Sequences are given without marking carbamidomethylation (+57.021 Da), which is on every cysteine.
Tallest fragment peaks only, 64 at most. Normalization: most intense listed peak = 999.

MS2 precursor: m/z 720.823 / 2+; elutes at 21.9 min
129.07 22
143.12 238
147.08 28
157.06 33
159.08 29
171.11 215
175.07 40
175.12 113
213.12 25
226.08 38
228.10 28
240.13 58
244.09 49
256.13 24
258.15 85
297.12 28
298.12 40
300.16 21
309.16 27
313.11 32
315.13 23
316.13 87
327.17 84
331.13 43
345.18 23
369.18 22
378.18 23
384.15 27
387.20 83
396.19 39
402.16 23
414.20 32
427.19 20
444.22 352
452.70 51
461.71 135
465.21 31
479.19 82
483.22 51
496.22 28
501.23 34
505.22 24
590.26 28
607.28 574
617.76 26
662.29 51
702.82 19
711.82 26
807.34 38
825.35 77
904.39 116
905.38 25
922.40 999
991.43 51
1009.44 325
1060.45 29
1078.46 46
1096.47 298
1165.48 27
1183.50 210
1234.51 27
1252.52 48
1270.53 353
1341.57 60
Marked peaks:
mz,ion
175.12,y1+
387.20,y3+
444.22,y4+
607.28,y5+
825.35,y6+
922.40,y7+
461.71,y7++
1009.44,y8+
505.22,y8++
1096.47,y9+
1183.50,y10+
1270.53,y11+
1341.57,y12+
171.11,b2+
258.15,b3+
345.18,b4+
427.19,y4-NH3+
590.26,y5-NH3+
807.34,y6-H2O+
904.39,y7-H2O+
905.38,y7-NH3+
452.70,y7-H2O++
991.43,y8-H2O+
496.22,y8-H2O++
1078.46,y9-H2O+
1165.48,y10-H2O+
1252.52,y11-H2O+
662.29,y12-H2O++
240.13,b3-H2O+
327.17,b4-H2O+
414.20,b5-H2O+
501.23,b6-H2O+
143.12,a2+
711.82,prec-H2O++
147.08,int(SS-CO)
157.06,int(SS-H2O)
159.08,int(AS)
175.07,int(SS)
316.13,int(PW[Dioxidation])
479.19,int(PW[Dioxidation]Y)
Candidate: VASSSSPW[Dioxidation]YGPDR, 90%
PTMs: dioxidation on W8 | Matched intensity: 88% | Bond coverage: 11 of 12 | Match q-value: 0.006 | Source protein: Chlorophyll a-b binding protein, chloroplastic (KIW84_072345, A0A9D4ZX17) | Position in protein: 44-56 | Taxon: Pisum sativum | Measured neutral mass: 1439.631 Da | Residues the ladder does not order: P11-D12

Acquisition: The sample was obtained from Lathyrus oleraceus. Recorded for this sample: material: chloroplast membrane fraction; extract: sucrose gradient membrane fraction, in-gel tryptic digest. enzyme=trypsin. Acquisition instrument: Orbitrap Eclipse.